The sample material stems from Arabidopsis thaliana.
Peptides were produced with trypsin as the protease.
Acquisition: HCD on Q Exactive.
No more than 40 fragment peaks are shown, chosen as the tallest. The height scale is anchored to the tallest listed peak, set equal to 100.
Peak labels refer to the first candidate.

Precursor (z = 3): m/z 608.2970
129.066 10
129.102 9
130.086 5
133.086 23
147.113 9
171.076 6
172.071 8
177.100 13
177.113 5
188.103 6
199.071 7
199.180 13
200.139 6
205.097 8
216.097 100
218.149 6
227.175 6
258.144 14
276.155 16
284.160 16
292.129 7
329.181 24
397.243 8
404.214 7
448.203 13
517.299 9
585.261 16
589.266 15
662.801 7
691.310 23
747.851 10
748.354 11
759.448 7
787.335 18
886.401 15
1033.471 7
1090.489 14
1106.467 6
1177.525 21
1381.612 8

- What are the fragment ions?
  y1-H2O+ (129.102), y1-NH3+ (130.086), y1+ (147.113), a2+ (188.103), b2-NH3+ (199.071), int(IL-CO) (199.180), int(GF) (205.097), b2+ (216.097), int(IL) (227.175), y2-H2O+ (258.144), y2+ (276.155), int(GFS) (292.129), b3+ (329.181), y4+ (448.203), y5+ (585.261), y10++ (589.266), y11++ (662.801), y12++ (691.310), y13++ (747.851), y13++ isotope (748.354), y6+ (787.335), y7+ (886.401), y8+ (1033.471), y9+ (1090.489), y10+ (1177.525), y12+ (1381.612)

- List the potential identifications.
  TNILGFSGFVW(+15.99)HGDEK
Probability correct: 90%